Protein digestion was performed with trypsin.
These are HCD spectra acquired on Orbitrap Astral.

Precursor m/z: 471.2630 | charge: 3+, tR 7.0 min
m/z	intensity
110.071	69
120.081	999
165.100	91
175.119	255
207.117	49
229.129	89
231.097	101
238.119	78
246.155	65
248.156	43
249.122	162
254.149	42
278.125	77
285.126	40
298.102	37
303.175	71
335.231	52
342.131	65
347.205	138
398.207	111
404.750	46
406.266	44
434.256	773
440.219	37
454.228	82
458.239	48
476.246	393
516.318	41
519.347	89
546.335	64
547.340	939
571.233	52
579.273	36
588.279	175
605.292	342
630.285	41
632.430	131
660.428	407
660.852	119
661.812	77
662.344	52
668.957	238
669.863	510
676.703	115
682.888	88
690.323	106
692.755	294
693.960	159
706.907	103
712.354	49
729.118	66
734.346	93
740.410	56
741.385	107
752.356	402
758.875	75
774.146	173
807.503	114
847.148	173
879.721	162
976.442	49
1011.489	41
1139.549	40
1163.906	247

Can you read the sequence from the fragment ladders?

The precursor, m/z 471.2630 with charge state 3+, has neutral mass 1410.767 Da.

Here is the y series, read from the C-terminus and starting from water plus a proton (19.018):
y1 175.119: +156.101 = R
y2 246.155: +71.036 = A
y3 347.205: +101.050 = T
y4 476.246: +129.041 = E
y5 605.292: +129.046 = E
y6 752.356: +147.064 = F
MH+ minus the last y ion: 659.42 = residues not identified by this step

The b ions, taken from the N-terminus, build up from a proton (1.007):
b1 434.256: +433.249 = E with the terminal +304.21
b2 547.340: +113.084 = L/I
b3 660.428: +113.088 = L/I
b4 807.503: +147.075 = F

matched_peptide = [TMTpro]-ELIFEETAR; calculated_mass = 1410.768 Da. The masses do not tell L from I, so that choice is not read from the ladders.

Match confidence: 99%
Labelled peaks:
- 120.081: immonium F
- 165.100: y3-H2O++
- 175.119: y1
- 229.129: y2-NH3
- 231.097: internal ET
- 246.155: y2
- 347.205: y3
- 406.266: a1
- 434.256: b1
- 458.239: y4-H2O
- 476.246: y4
- 519.347: a2
- 547.340: b2
- 605.292: y5
- 632.430: a3
- 660.428: b3
- 734.346: y6-H2O
- 752.356: y6
- 807.503: b4